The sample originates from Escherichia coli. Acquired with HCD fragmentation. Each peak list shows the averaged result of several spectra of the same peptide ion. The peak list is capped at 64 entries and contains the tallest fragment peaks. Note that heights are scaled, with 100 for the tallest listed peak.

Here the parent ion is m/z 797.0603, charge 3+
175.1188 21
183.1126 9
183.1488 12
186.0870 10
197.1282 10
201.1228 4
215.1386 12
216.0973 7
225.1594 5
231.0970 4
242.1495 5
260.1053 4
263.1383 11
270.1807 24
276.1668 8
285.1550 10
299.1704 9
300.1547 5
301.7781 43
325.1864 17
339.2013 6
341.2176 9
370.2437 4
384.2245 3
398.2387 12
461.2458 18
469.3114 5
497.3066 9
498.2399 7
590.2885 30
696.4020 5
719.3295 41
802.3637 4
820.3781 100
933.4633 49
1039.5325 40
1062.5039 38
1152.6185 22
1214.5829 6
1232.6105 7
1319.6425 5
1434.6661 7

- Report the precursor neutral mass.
  It comes to 2388.159 Da, via (m/z − 1.00728) × 3.

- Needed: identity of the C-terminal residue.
  R, arginine.

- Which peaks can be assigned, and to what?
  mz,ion
175.1188,y1
186.0870,int. NA
197.1282,int. IT-H2O
215.1386,int. IT
231.0970,int. TE
260.1053,int. MQ
270.1807,b3
276.1668,y2
285.1550,int. GVQ
299.1704,int. VQA
300.1547,int. GLE
341.2176,b4
370.2437,a5
398.2387,b5
461.2458,y4
469.3114,a6
497.3066,b6
590.2885,y5
696.4020,b8
719.3295,y6
802.3637,y7-H2O
820.3781,y7
933.4633,y8
1062.5039,y9
1214.5829,b13
1232.6105,y11
1319.6425,y12
1434.6661,y13

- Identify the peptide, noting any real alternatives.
  GIVAGVQAMQDSGLEITEENATR
Confidence in the match: very strong

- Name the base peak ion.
  m/z 820.3781, ion y7, the last 7 residues (TEENATR), charge 1+.

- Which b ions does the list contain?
  b3, b4, b5, b6, b8 and b13.

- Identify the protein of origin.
  3-oxoacyl-[acyl-carrier-protein] synthase 2 (fabF, P0AAI5), residues 78 to 100.